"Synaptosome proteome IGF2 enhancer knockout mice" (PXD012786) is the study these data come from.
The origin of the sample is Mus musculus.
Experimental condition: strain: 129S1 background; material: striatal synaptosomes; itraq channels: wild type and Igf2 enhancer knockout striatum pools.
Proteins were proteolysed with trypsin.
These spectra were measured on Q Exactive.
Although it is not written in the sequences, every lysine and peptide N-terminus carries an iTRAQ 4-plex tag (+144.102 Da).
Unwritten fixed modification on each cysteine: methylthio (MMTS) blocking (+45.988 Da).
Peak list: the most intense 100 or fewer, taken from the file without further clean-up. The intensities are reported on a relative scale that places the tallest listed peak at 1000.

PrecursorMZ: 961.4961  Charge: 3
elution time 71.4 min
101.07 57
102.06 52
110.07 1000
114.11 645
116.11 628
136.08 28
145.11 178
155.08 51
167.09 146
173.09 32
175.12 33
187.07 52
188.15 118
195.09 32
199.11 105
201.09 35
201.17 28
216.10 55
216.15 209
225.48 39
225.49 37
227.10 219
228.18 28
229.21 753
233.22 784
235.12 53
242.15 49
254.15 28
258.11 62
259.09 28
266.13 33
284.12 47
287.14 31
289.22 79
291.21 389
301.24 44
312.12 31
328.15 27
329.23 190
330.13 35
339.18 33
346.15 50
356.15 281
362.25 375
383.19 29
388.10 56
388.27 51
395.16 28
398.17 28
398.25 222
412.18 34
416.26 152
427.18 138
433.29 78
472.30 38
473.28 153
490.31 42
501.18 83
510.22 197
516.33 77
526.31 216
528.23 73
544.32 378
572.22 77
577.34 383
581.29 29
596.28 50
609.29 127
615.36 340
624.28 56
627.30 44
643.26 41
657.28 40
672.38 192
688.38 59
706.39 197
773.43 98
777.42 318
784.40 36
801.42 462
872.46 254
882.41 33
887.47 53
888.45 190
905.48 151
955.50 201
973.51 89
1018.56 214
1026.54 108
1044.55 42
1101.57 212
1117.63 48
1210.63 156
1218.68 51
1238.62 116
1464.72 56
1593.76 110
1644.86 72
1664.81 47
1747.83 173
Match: ALSQAGEATAGHPEEATVIQAESQAK 0.99
Mods: only the fixed ones; Calculated mass: 2881.4661 Da; Intensity explained: 79%; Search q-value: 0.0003; Species: Mus musculus; Measured neutral mass: 2881.466 Da; Order not shown by the fragments: P13-E14
Assignments: 291.21: y1; 362.25: y2; 490.31: y3; 577.34: y4; 706.39: y5; 777.42: y6; 905.48: y7; 1018.56: y8; 1117.63: y9; 1218.68: y10; 1644.86: y14; 955.50: y17^2; 216.15: b1; 329.23: b2; 416.26: b3; 544.32: b4; 615.36: b5; 672.38: b6; 801.42: b7; 872.46: b8; 973.51: b9; 1044.55: b10; 1101.57: b11; 1238.62: b12; 1464.72: b14; 1593.76: b15; 1664.81: b16; 472.30: y3-18; 473.28: y3-17; 688.38: y5-18; 887.47: y7-18; 888.45: y7-17; 398.25: b3-18; 526.31: b4-18; 784.40: b7-17; 1026.54: b10-18; 1747.83: b17-18; 188.15: a1; 301.24: a2; 388.27: a3; 516.33: a4; 773.43: a7; 1210.63: a12; 155.08: int. AT-18; 167.09: int. GH-28; 173.09: int. AT; 187.07: int. GE; 195.09: int. GH; 199.11: int. PE-28; 201.09: int. EA; 216.10: int. SQ; 227.10: int. PE; 235.12: int. HP; 242.15: int. IQ; 258.11: int. AGE; 259.09: int. EE; 266.13: int. AGH; 287.14: int. SQA; 312.12: int. EEA-18; 330.13: int. EEA; 356.15: int. PEE; 427.18: int. PEEA; 528.23: int. PEEAT; 627.30: int. PEEATV; 101.07: imm. Q; 102.06: imm. E; 110.07: imm. H; 145.11: tag ion; 114.11: reporter; 116.11: reporter